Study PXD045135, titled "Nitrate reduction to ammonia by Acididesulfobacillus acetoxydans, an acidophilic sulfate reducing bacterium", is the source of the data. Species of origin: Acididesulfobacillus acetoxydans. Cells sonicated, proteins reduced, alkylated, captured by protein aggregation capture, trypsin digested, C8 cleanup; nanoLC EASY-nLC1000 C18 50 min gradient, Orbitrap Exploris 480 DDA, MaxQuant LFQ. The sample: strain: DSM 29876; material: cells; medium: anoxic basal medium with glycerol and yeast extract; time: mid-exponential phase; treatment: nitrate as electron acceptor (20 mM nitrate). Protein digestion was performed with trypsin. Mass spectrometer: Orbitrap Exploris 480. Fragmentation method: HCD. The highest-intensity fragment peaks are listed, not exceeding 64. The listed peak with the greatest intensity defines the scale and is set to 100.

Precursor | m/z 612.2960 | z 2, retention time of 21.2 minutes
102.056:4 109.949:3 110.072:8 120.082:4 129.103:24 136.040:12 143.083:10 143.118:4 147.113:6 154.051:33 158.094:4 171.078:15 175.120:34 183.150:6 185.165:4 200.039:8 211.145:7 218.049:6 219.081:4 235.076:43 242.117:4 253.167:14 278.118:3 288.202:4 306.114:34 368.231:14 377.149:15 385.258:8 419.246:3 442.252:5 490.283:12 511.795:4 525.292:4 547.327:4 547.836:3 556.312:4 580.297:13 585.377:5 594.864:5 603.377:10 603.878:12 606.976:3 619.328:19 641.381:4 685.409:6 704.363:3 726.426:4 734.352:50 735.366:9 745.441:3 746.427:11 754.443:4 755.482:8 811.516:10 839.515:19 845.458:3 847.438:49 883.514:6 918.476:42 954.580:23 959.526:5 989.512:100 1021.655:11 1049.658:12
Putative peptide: SM(ox)AAIDEAMLR
Confidence: 0.99
PTMs: oxidation on M2
Error: +7.2 ppm
Bonds covered: 9 of 10
Residues whose order the peaks leave open: S1-M2
Ions assigned:
175.12	y1
288.20	y2
419.25	y3
490.28	y4
619.33	y5
734.35	y6
847.44	y7
918.48	y8
989.51	y9
235.08	b2
306.11	b3
377.15	b4
158.09	y1-NH3
171.08	b2-CH4SO
278.12	a3
580.30	parent-CH4SO²⁺
143.08	AA internal
219.08	M(ox)A internal
102.06	imm. E